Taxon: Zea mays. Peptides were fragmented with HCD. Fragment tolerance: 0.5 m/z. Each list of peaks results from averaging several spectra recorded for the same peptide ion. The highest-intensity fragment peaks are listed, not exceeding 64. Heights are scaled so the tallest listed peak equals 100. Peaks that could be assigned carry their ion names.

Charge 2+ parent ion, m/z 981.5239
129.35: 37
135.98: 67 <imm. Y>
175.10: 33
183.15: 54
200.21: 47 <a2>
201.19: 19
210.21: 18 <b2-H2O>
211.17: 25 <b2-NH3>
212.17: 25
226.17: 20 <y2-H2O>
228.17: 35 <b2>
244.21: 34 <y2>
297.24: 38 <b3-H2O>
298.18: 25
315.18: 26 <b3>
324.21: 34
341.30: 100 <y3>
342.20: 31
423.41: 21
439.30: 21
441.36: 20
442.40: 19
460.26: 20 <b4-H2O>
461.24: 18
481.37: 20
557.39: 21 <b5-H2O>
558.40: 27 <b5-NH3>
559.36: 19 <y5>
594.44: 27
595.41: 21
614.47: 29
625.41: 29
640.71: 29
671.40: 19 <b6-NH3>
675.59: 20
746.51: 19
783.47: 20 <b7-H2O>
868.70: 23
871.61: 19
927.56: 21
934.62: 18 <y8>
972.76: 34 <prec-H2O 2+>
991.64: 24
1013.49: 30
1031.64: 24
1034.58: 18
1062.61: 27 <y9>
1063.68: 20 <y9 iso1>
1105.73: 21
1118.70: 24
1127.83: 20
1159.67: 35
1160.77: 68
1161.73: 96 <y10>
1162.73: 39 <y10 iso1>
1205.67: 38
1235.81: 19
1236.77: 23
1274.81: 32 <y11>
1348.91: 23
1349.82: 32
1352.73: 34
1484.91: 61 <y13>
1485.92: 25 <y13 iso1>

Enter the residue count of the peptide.
Residue count: 17.

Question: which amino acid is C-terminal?
It is lysine (K).

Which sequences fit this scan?
QVSYPLLVQFLDSMPPK
Est. probability: 99%

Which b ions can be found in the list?
b2 and b3.

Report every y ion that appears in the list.
y2, y3, y5, y8, y9, y10, y11 and y13.

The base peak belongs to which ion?
m/z 341.30 corresponds to y3, i.e. the last 3 residues (PPK), charge 1+.